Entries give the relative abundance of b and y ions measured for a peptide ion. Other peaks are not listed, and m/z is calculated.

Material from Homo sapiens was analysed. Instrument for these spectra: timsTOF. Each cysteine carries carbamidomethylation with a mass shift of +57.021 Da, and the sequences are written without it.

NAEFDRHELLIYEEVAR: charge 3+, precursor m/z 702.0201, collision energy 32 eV
> 474.267; 23 = y4
> 500.218; 100 = b8^2
> 556.760; 47 = b9^2
> 603.310; 53 = y5
> 613.302; 40 = b10^2
> 669.844; 38 = b11^2
> 766.373; 56 = y6
> 815.897; 29 = b13^2
> 879.457; 34 = y7
> 895.465; 19 = y14^2
> 959.987; 51 = y15^2
> 992.541; 34 = y8
> 1105.625; 7 = y9

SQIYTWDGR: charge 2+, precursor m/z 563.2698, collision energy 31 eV
> 216.098; 13 = b2
> 232.140; 23 = y2
> 329.182; 17 = b3
> 347.167; 12 = y3
> 492.245; 20 = b4
> 533.247; 40 = y4
> 634.294; 28 = y5
> 779.372; 17 = b6
> 797.358; 100 = y6
> 910.442; 41 = y7

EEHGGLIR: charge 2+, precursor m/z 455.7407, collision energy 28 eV
> 259.092; 1 = b2
> 288.203; 4 = y2
> 396.151; 3 = b3
> 401.287; 7 = y3
> 453.173; 4 = b4
> 458.309; 28 = y4
> 510.194; 4 = b5
> 515.330; 100 = y5
> 623.278; 4 = b6
> 652.389; 37 = y6
> 736.362; 1 = b7
> 781.432; 3 = y7

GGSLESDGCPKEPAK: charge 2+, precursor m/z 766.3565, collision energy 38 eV
> 315.166; 67 = b4
> 315.203; 100 = y3
> 444.209; 48 = b5
> 444.245; 76 = y4
> 646.268; 66 = b7
> 669.393; 59 = y6
> 703.289; 34 = b8
> 863.320; 27 = b9
> 886.445; 41 = y8
> 1001.472; 20 = y9
> 1088.468; 40 = b11
> 1088.504; 56 = y10
> 1217.510; 89 = b12
> 1217.547; 20 = y11
> 1330.631; 68 = y12

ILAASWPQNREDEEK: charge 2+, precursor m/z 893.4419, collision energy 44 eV
> 227.175; 98 = b2
> 405.198; 63 = y3
> 520.225; 79 = y4
> 642.361; 62 = b6
> 919.412; 100 = y7
> 1144.523; 59 = y9
> 1381.686; 52 = b12
> 1417.634; 36 = y11
> 1639.771; 12 = b14

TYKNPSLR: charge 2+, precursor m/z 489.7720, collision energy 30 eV
> 288.203; 50 = y2
> 472.288; 60 = y4
> 507.256; 62 = b4
> 586.331; 100 = y5
> 691.341; 38 = b6
> 714.426; 43 = y6
> 877.489; 51 = y7

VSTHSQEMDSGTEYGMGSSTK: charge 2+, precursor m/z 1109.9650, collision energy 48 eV
> 479.246; 65 = y5
> 512.246; 77 = b5
> 640.305; 82 = b6
> 667.308; 85 = y7
> 769.348; 100 = b7
> 1015.415; 60 = b9
> 1102.447; 80 = b10
> 1204.515; 53 = y12

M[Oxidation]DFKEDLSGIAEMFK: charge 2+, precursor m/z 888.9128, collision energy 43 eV
> 294.181; 100 = y2
> 410.138; 23 = b3
> 425.222; 25 = y3
> 538.233; 54 = b4
> 554.264; 39 = y4
> 625.301; 17 = y5
> 667.276; 23 = b5
> 738.385; 5 = y6
> 782.303; 67 = b6
> 882.439; 33 = y8
> 1239.593; 40 = y11

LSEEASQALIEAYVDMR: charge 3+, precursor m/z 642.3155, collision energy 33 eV
> 306.159; 75 = y2
> 330.166; 52 = b3
> 421.186; 100 = y3
> 459.209; 86 = b4
> 520.255; 49 = y4
> 530.246; 43 = b5
> 617.278; 77 = b6
> 654.834; 71 = y11^2
> 683.318; 23 = y5
> 745.336; 75 = b7
> 754.355; 73 = y6
> 816.373; 93 = b8
> 883.398; 76 = y7
> 929.457; 23 = b9
> 996.482; 39 = y8
> 1109.566; 32 = y9
> 1180.603; 32 = y10
> 1308.662; 41 = y11

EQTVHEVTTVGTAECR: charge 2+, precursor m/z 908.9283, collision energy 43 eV
> 258.108; 46 = b2
> 335.150; 100 = y2
> 535.229; 20 = y4
> 595.283; 47 = b5
> 636.277; 28 = y5
> 693.298; 26 = y6
> 724.326; 27 = b6
> 792.367; 22 = y7
> 823.394; 22 = b7
> 893.415; 27 = y8
> 924.442; 15 = b8
> 994.462; 41 = y9
> 1025.490; 35 = b9
> 1222.573; 33 = y11
> 1359.632; 35 = y12

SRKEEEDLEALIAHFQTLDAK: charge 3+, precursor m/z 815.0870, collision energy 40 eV
> 218.150; 31 = y2
> 333.177; 64 = y3
> 547.309; 27 = y5
> 594.281; 100 = b10^2
> 650.823; 31 = b11^2
> 707.365; 83 = b12^2
> 759.363; 24 = b6
> 785.435; 36 = y14^2
> 811.413; 38 = b14^2
> 822.436; 18 = y7
> 874.390; 27 = b7
> 907.470; 38 = y16^2
> 948.976; 44 = b16^2
> 959.495; 30 = y8
> 987.474; 14 = b8
> 999.500; 44 = b17^2
> 1030.532; 20 = y9
> 1113.556; 43 = b19^2
> 1149.074; 38 = b20^2
> 1187.554; 31 = b10
> 1300.638; 16 = b11
> 1327.737; 24 = y12